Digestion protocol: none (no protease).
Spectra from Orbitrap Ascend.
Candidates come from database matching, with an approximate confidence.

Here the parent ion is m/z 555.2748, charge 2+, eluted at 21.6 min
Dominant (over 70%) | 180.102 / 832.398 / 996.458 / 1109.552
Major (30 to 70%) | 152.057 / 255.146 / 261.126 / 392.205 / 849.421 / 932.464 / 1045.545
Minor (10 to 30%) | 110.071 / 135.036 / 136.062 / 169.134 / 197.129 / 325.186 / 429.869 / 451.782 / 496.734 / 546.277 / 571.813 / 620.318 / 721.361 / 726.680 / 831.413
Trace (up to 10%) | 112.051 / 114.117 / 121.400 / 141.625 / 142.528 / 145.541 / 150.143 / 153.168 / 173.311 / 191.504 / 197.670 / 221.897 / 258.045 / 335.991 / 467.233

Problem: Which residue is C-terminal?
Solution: Valine, i.e. V.

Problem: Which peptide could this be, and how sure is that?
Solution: LM(ox)QTEVHHV (confidence 99%)

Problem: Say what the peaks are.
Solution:
- Imm-H, 110.071
- b2-CH4SO, 197.129
- y2, 255.146
- b2, 261.126
- b3-CH4SO, 325.186
- y3, 392.205
- b8²⁺, 496.734
- y5, 620.318
- y6, 721.361
- y7-H2O, 831.413
- y7-NH3, 832.398
- y7, 849.421
- y8-CH4SO, 932.464
- y8, 996.458

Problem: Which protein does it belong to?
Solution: Rho guanine nucleotide exchange factor 18 (ARHGEF18, Q6ZSZ5), residues 455 to 463.